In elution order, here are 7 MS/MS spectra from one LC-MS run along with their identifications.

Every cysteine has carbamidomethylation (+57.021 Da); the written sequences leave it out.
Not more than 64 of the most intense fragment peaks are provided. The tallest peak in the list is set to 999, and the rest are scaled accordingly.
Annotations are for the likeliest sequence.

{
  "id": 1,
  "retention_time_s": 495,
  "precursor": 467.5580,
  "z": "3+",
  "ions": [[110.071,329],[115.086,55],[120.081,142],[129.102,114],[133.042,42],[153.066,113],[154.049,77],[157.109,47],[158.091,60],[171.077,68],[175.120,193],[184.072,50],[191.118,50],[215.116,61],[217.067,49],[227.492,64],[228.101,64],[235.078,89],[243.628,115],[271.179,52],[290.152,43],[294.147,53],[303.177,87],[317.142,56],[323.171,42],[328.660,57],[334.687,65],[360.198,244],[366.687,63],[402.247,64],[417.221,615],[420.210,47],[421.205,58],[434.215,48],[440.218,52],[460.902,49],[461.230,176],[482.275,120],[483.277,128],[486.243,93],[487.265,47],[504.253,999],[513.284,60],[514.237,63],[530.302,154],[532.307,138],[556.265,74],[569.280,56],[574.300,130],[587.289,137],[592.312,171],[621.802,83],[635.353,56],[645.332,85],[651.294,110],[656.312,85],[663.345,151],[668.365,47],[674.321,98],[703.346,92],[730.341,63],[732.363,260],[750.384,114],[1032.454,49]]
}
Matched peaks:
- 175.120: y1+
- 303.177: y3+
- 360.198: y4+
- 417.221: y5+
- 504.253: y6+
- 651.294: y7+
- 271.179: b3+
- 592.312: b6+
- 663.345: b7+
- 750.384: b8+
- 157.109: y1-H2O+
- 158.091: y1-NH3+
- 215.116: y2-NH3+
- 486.243: y6-H2O+
- 243.628: y6-H2O++
- 587.289: y7-CH4SO+
- 317.142: y7-H2O++
- 674.321: y8-CH4SO+
- 487.265: b5-H2O+
- 574.300: b6-H2O+
- 645.332: b7-H2O+
- 323.171: b7-H2O++
- 732.363: b8-H2O+
- 366.687: b8-H2O++
- 635.353: a7+
- 290.152: internal-AAF
- 120.081: imm(F)
Ranking:
1. KAAFSSASM[+15.9949]SGGAGR [high]
Mods: oxidation on M9
Cleavages seen: 9 of 14
Source protein: KRT4 protein (KRT4, A4IFP2)

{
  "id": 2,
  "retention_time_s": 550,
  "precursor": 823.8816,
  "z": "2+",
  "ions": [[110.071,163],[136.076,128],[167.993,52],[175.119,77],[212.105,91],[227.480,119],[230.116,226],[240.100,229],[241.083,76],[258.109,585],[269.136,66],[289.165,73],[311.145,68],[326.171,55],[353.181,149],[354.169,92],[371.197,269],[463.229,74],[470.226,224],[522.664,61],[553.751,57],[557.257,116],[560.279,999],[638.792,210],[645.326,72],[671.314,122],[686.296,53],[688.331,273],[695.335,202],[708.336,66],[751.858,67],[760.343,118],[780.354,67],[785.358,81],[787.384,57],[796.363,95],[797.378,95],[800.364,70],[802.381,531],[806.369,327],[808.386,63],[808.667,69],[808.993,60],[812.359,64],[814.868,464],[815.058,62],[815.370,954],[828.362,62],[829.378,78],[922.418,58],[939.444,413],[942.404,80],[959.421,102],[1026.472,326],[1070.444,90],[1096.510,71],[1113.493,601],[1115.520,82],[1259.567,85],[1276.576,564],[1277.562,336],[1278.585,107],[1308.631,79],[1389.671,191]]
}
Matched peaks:
- 175.119: y1+
- 289.165: y3+
- 463.229: y5+
- 560.279: y6+
- 688.331: y7+
- 802.381: y8+
- 939.444: y9+
- 470.226: y9++
- 1026.472: y10+
- 1113.493: y11+
- 557.257: y11++
- 1276.576: y12+
- 638.792: y12++
- 1389.671: y13+
- 695.335: y13++
- 258.109: b2+
- 371.197: b3+
- 959.421: b8+
- 671.314: y7-NH3+
- 785.358: y8-NH3+
- 922.418: y9-NH3+
- 240.100: b2-H2O+
- 241.083: b2-NH3+
- 353.181: b3-H2O+
- 354.169: b3-NH3+
- 828.362: b7-NH3+
- 942.404: b8-NH3+
- 1070.444: b9-NH3+
- 230.116: a2+
- 814.868: p-H2O++
- 815.370: p-NH3++
- 110.071: imm(H)
- 136.076: imm(Y)
Ranking:
1. QEIYSSHNQPSSGGR [high]
Mods: none
Cleavages seen: 11 of 14
Source protein: POF1B actin binding protein (POF1B, A0A3Q1M9P6)

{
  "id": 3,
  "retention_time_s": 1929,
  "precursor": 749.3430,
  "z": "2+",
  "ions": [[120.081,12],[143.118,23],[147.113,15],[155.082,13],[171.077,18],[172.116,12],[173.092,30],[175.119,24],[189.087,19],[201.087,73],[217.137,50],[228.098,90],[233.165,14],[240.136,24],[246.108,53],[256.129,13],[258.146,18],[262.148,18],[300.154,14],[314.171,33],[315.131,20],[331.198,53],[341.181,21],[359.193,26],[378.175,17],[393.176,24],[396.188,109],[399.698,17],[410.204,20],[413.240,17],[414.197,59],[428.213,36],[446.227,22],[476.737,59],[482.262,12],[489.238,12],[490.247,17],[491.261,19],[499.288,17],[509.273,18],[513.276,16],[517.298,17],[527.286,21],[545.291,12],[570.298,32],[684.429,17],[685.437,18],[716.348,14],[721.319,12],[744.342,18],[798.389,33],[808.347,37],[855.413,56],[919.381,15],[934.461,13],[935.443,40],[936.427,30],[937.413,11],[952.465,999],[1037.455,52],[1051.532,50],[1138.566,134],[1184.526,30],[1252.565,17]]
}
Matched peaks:
- 147.113: y1+
- 490.247: y4+
- 721.319: y6+
- 808.347: y7+
- 1037.455: y9+
- 1184.526: y10+
- 201.087: b2+
- 314.171: b3+
- 937.413: b8+
- 173.092: a2+
- 120.081: imm(F)
Ranking:
1. AELFTQSCADLDK [fairly high]
Mods: only the fixed ones
Cleavages seen: 8 of 12
Source protein: Spectrin beta chain (SPTBN1, A0A3Q1MXU7)

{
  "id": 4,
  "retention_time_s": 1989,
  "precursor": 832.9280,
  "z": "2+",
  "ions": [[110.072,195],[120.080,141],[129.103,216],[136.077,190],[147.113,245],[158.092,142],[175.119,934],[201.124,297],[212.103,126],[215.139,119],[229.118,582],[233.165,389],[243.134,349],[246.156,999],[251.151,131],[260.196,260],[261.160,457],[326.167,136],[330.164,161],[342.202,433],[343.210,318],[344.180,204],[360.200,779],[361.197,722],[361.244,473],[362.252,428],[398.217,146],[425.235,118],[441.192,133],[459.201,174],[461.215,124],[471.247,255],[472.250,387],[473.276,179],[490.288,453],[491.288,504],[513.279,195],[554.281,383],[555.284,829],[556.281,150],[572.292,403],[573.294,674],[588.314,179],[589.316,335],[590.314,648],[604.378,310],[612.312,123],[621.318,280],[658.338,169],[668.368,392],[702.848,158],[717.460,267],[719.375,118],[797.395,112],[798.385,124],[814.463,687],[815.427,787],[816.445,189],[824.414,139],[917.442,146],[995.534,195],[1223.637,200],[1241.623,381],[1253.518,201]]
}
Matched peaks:
- 147.113: y1+
- 917.442: y8+
- 1241.623: y11+
- 621.318: y11++
- 702.848: y12++
- 261.160: b2+
- 129.103: y1-H2O+
- 612.312: y11-H2O++
- 233.165: a2+
- 824.414: p-NH3++
- 110.072: imm(H)
- 120.080: imm(F)
- 136.077: imm(Y)
Ranking:
1. FLYPNIDKDHAFGK [fairly high]
Mods: none
Cleavages seen: 4 of 13
Source protein: Signal transducer and activator of transcription (STAT1, A0A3Q1ME65)

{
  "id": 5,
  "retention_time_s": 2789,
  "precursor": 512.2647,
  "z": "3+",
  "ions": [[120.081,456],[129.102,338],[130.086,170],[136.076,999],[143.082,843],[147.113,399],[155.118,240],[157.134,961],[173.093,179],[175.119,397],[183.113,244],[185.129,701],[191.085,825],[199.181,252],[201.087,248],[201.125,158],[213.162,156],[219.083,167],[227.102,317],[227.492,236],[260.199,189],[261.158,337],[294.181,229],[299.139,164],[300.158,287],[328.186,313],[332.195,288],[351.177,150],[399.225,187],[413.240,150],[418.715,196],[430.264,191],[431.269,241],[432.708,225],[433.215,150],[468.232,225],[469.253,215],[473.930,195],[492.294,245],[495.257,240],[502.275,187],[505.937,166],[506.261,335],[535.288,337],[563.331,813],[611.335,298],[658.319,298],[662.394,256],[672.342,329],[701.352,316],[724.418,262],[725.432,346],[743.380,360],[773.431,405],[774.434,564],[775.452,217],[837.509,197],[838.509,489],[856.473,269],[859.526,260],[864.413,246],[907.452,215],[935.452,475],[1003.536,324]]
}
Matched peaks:
- 147.113: y1+
- 294.181: y2+
- 535.288: y5+
- 672.342: y6+
- 743.380: y7+
- 856.473: y8+
- 1003.536: y9+
- 502.275: y9++
- 219.083: b2+
- 129.102: y1-H2O+
- 130.086: y1-NH3+
- 191.085: a2+
- 506.261: p-H2O+++
- 332.195: internal-AIF
- 469.253: internal-FLAH
- 120.081: imm(F)
Ranking:
1. SMEAIFLAHGPSFK [high]
Mods: none
Cleavages seen: 8 of 13
Source protein: Ectonucleotide pyrophosphatase/phosphodiesterase family member 3 (ENPP3, P15396)

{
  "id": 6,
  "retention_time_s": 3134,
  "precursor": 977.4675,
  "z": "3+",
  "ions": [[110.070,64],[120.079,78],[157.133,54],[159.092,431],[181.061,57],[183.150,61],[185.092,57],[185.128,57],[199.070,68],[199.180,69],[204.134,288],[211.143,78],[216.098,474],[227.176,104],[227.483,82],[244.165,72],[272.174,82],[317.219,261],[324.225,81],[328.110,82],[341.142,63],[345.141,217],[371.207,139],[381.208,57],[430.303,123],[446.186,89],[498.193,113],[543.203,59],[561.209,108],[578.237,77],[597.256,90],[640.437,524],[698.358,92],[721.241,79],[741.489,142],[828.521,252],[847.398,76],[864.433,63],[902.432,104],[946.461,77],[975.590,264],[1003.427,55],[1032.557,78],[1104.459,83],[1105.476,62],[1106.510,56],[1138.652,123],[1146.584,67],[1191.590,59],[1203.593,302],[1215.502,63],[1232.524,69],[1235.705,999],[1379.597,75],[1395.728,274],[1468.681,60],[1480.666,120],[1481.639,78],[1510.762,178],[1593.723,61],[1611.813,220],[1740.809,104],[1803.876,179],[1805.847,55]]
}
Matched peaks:
- 1003.427: y9+
- 1104.459: y10+
- 1232.524: y11+
- 1379.597: y12+
- 1480.666: y13+
- 1593.723: y14+
- 1803.876: y16+
- 902.432: y16++
- 185.128: b2+
- 371.207: b3+
- 1215.502: y11-NH3+
- 157.133: a2+
- 110.070: imm(H)
- 120.079: imm(F)
- 159.092: imm(W)
Ranking:
1. ALWLSDNQAQPLLTFQTDTDHTTGEK [fairly high]
Mods: none
Cleavages seen: 9 of 25
Source protein: Leucine-rich repeat-containing protein 1 (LRRC1, A0A3Q1LTV0)

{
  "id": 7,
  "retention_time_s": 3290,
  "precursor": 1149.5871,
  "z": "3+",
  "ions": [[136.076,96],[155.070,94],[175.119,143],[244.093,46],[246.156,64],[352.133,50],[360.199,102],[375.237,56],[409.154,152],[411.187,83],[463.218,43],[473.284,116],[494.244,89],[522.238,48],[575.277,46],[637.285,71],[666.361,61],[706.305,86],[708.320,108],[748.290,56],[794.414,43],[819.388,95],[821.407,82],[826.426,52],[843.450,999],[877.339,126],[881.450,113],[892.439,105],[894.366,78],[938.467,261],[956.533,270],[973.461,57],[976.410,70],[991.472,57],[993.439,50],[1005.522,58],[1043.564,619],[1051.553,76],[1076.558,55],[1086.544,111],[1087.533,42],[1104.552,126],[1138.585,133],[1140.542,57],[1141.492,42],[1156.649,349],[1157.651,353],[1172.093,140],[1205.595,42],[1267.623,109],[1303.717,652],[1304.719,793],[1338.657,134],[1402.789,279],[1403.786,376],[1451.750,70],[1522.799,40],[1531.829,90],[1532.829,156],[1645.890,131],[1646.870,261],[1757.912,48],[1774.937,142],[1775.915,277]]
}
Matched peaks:
- 175.119: y1+
- 375.237: y3+
- 666.361: y5+
- 794.414: y6+
- 881.450: y7+
- 938.467: y8+
- 1051.553: y9+
- 1138.585: y10+
- 1267.623: y11+
- 1338.657: y12+
- 1451.750: y13+
- 1522.799: y14+
- 1172.093: y22++
- 991.472: b9+
- 1104.552: b10+
- 973.461: b9-H2O+
- 1086.544: b10-H2O+
- 1076.558: a10+
- 136.076: imm(Y)
Ranking:
1. LTAPAVCFMIPPTDPEALALAESLGSQYQSLR [fairly high]
Mods: only the fixed ones
Cleavages seen: 14 of 31
Source protein: Periplakin (PPL, F1N2K8)
Looks chimeric with: GMYGIENEVFLSLPCILNAR, 2+, precursor 1148.58. Ions: y2+ 246.156, b3+ 352.133, y3+ 360.199, b4+ 409.154, y4+ 473.284, b5+ 522.238, y7+ 843.450, b8+ 894.366, y8+ 956.533, b9+ 993.439, y9+ 1043.564, y10+ 1156.649, y11+ 1303.717, y12+ 1402.789, y13+ 1531.829

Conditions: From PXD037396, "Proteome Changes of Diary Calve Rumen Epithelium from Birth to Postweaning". Sample from Bos taurus. Experimental condition: strain: Holstein; material: rumen epithelium. Cleaved with trypsin. Spectra were recorded on Q Exactive HF using HCD fragmentation.